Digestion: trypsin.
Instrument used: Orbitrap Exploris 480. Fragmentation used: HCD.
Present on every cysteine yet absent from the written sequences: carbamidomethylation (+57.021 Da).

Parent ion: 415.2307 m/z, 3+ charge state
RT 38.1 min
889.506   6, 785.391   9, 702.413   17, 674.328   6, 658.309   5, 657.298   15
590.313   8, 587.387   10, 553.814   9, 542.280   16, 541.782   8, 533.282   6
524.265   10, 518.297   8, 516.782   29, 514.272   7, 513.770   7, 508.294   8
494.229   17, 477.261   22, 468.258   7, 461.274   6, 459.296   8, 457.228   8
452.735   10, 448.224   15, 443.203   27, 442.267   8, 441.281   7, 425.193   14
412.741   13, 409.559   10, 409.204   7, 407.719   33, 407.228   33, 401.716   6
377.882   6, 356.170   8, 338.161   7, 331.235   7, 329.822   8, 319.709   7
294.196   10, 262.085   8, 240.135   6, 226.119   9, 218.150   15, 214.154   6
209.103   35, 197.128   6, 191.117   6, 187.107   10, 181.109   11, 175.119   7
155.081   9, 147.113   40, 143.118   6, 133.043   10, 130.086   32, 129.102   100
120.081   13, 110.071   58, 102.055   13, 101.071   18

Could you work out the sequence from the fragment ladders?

Neutral mass 1242.670 Da (precursor m/z 415.2307, 3+).

From a start of water plus a proton (19.018), the y ions read from the C-terminal end:
y1 147.113: +128.095 = K
y2 218.150: +71.037 = A
y3 331.235: +113.085 = L/I
y4 459.296: +128.061 = Q
y5 587.387: +128.091 = K
y6 702.413: +115.026 = D
Between the last y ion and the whole peptide (MH+): 541.26 = a stretch that the mass alone does not identify

b fragments, read from the N-terminus, starting with one proton (1.007):
b2 209.103: +208.096 = a gap that could be A + H
b3 356.170: +147.067 = F
b4 443.203: +87.033 = S
b5 542.280: +99.077 = V
b6 657.298: +115.018 = D
b7 785.391: +128.093 = K

Result: [208.096 Da]FSVDKQLAK, incomplete where a mass is shown. Leu and Ile weigh the same, so both are written L.

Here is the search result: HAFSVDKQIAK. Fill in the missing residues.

Gap 208.096 -> HA (208.096)
Its calculated mass is 1242.672 Da, and the precursor gives 1242.670.

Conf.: firm
Assigned peaks: 129.102 -> y1-H2O+, 110.071 -> H immonium, 147.113 -> y1+, 209.103 -> b2+, 130.086 -> y1-NH3+, 443.203 -> b4+, 101.071 -> Q immonium, 702.413 -> y6+, 542.280 -> b5+, 218.150 -> y2+, 657.298 -> b6+, 448.224 -> b8-H2O++, 425.193 -> b4-H2O+, 120.081 -> F immonium, 181.109 -> a2+, 409.559 -> parent-NH3+++, 187.107 -> internal SV, 294.196 -> y5++, 524.265 -> b5-H2O+, 587.387 -> y5+, 553.814 -> y10++, 785.391 -> b7+, 459.296 -> y4+, 356.170 -> b3+, 442.267 -> y4-NH3+, 457.228 -> b8++, 518.297 -> y9++, 514.272 -> b9++ iso1, 513.770 -> b9++, 331.235 -> y3+, 338.161 -> b3-H2O+, 441.281 -> y4-H2O+